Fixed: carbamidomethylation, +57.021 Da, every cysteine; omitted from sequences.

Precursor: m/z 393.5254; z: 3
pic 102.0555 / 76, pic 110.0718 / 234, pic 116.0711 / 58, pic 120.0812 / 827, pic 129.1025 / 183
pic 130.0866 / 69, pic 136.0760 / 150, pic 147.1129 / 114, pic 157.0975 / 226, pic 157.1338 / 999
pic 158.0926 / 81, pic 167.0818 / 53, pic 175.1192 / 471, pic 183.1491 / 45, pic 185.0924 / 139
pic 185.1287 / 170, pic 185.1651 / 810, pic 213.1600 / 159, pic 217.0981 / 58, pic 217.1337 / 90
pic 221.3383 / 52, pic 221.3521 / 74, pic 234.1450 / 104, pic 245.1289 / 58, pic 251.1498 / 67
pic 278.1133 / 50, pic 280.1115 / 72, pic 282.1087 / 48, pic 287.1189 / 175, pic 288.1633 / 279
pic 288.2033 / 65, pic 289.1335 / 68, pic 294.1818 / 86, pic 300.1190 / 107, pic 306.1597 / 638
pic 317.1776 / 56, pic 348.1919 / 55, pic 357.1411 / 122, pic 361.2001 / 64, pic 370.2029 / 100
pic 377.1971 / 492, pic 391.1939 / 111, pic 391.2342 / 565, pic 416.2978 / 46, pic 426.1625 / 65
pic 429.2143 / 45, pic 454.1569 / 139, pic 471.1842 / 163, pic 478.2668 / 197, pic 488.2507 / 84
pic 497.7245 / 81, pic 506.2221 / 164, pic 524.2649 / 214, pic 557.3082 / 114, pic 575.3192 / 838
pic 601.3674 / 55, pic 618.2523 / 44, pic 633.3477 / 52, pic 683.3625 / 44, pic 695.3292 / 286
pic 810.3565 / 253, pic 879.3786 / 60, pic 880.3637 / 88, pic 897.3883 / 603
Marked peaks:
175.1192 y1
306.1597 y2
377.1971 y3
524.2649 y4
695.3292 y6
810.3565 y7
897.3883 y8
497.7245 y9 2+
185.1287 b2
158.0926 y1-NH3
289.1335 y2-NH3
879.3786 y8-H2O
880.3637 y8-NH3
157.1338 a2
157.0975 internal PS-CO
167.0818 internal PS-H2O
185.0924 internal PS
282.1087 internal PSD-H2O
300.1190 internal PSD
357.1411 internal PSDG
471.1842 internal PSDGN
618.2523 internal PSDGNF
120.0812 F immonium
Putative peptide: AIPSDGNFAMR, 0.99
Elemental formula: C50H79N15O16S
Protein match: Aromatic-L-amino-acid decarboxylase (DDC, P20711)
Order taken from the database: A1-I2, G6-N7

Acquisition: Biological source: Homo sapiens. The sample: material: kidney tissue; method: LC-MS/MS, Q Exactive HF. The protein sample was treated with trypsin for digestion. Fragmentation method: HCD.